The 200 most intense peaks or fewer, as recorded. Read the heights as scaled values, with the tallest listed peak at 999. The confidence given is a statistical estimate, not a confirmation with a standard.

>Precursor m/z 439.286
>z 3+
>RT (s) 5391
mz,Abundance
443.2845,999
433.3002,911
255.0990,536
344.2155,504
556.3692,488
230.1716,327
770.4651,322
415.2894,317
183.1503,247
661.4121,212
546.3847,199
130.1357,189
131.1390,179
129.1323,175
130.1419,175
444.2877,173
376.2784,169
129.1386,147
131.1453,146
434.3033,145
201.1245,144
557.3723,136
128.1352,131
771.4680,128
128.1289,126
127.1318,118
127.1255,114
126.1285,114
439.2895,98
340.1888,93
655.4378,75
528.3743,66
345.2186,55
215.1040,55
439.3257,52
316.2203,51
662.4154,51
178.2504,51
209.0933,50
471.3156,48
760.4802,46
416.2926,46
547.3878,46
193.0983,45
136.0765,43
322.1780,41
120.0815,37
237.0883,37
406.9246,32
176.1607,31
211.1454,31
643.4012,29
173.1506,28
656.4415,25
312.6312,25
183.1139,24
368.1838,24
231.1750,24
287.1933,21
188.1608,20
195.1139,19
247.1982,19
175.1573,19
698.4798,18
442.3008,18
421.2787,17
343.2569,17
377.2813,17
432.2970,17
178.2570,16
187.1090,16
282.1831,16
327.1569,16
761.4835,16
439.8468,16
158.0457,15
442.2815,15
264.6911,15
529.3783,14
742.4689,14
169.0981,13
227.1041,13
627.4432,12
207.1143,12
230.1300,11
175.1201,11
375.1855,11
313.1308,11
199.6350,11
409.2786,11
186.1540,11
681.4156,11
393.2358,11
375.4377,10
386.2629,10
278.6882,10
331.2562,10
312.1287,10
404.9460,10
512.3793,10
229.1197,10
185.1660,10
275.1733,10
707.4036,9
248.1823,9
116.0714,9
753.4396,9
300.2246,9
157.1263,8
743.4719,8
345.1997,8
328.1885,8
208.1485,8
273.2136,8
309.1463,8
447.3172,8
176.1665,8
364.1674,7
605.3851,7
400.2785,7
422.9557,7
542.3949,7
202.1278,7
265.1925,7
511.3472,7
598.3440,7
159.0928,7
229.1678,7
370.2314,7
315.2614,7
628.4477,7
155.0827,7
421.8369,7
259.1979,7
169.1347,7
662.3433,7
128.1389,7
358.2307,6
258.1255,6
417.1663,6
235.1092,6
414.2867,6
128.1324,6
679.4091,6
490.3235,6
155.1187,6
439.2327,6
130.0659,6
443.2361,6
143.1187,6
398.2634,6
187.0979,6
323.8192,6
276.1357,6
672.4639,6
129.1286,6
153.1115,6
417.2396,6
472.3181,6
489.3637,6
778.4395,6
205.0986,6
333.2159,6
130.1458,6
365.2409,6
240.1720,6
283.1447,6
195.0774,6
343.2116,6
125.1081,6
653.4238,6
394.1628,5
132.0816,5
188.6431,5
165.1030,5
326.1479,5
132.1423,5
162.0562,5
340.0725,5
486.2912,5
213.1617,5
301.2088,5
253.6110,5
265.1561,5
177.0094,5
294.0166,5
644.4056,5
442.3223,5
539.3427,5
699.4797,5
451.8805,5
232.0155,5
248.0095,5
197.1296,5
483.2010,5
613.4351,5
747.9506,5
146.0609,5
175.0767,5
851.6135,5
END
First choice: [TMT6plex]-NVIVDLGK[TMT6plex] - 99%
Chemical formula: C54[13C]8H108N12[15N]2O16 | Calculated mass: 1314.8277 Da | Bond coverage: 7 of 7 | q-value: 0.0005 | Source protein: Transcription termination/antitermination protein NusA (nusA, B8FR09) | Location: 149-156 | Precursor neutral mass: 1314.836 Da | Residues whose order the peaks leave open: none
Fragment assignments: reporter ion = 126.1285, reporter ion = 127.1255, reporter ion = 127.1318, reporter ion = 128.1289, reporter ion = 128.1324, reporter ion = 128.1352, reporter ion = 128.1389, reporter ion = 129.1286, reporter ion = 129.1323, reporter ion = 129.1386, reporter ion = 130.1357, reporter ion = 130.1419, reporter ion = 130.1458, reporter ion = 131.1390, reporter ion = 131.1453, reporter ion M+1 = 132.1423, int VI-CO = 185.1660, int VD-CO = 187.1090, y1^2 = 188.6431, int DL-CO = 201.1245, int DL-CO M+1 = 202.1278, int VI = 213.1617, int VD = 215.1040, int DL = 229.1197, intact tag = 230.1716, intact tag M+1 = 231.1750, a1 = 316.2203, int IVD = 328.1885, b1 = 344.2155, b1 M+1 = 345.2186, y1 = 376.2784, y1 M+1 = 377.2813, a2 = 415.2894, a2 M+1 = 416.2926, y2 = 433.3002, y2 M+1 = 434.3033, prec^3 = 439.2895, b2 = 443.2845, b2 M+1 = 444.2877, a3 = 528.3743, a3 M+1 = 529.3783, b3-NH3 = 539.3427, y3 = 546.3847, y3 M+1 = 547.3878, b3 = 556.3692, b3 M+1 = 557.3723, a4 = 627.4432, a4 M+1 = 628.4477, y4-H2O = 643.4012, y4-H2O M+1 = 644.4056, b4 = 655.4378, b4 M+1 = 656.4415, y4 = 661.4121, y4 M+1 = 662.4154, y5-H2O = 742.4689, y5-H2O M+1 = 743.4719, b5-NH3 = 753.4396, y5 = 760.4802, y5 M+1 = 761.4835, b5 = 770.4651, b5 M+1 = 771.4680

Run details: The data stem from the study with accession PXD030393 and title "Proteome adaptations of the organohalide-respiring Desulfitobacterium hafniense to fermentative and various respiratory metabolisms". This sample is of Desulfitobacterium hafniense DCB-2 origin. The sample: strain: DCB-2; material: cells; extract: OFF-Gel peptide fraction; fraction: 07. The digesting enzyme was trypsin. Measured on Orbitrap Fusion Lumos (HCD).